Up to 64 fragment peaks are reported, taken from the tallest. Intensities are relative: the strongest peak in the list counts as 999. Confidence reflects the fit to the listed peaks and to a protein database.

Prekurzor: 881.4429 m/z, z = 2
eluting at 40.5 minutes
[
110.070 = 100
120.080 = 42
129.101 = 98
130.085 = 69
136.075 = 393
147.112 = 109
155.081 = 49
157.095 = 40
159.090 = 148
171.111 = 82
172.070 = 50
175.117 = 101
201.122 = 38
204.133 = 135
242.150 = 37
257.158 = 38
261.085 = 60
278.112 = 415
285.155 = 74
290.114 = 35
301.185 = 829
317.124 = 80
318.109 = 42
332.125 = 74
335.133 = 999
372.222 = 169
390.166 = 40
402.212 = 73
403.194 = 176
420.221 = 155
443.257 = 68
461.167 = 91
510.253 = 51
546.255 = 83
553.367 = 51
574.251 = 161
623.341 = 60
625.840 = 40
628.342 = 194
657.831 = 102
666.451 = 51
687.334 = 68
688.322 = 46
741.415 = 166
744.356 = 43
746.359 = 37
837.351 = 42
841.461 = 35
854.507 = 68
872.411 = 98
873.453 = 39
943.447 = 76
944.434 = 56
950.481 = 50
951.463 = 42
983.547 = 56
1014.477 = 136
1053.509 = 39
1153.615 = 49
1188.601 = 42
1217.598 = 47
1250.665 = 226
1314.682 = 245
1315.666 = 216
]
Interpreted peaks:
147.112	y1
204.133	y2
301.185	y3
372.222	y4
443.257	y5
628.342	y7
741.415	y8
854.507	y9
983.547	y10
1217.598	y12
657.831	y13^2+
278.112	b2
335.133	b3
129.101	y1-18
130.085	y1-17
1153.615	y12-64
1250.665	y13-64
625.840	y13-64^2+
261.085	b2-17
317.124	b3-18
318.109	b3-17
155.081	internal PG
171.111	internal GL
172.070	internal NG
285.155	internal NGL
332.125	internal PSM[Oxidation]
390.166	internal M[Oxidation]EI
461.167	internal PSM[Oxidation]E
574.251	internal PSM[Oxidation]EI
687.334	internal PSM[Oxidation]EIL
136.075	Y immonium
Top candidate: YNGLPSM[Oxidation]EILGQAAPGK 0.99
Mods: oxidation on M7; Molecular formula: C77H124N20O25S; Mass error: -3.1 ppm; Share of listed intensity explained: 67%; Backbone bonds with an ion: 13 of 16

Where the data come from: Protease: trypsin. These spectra were measured on Q Exactive HF-X.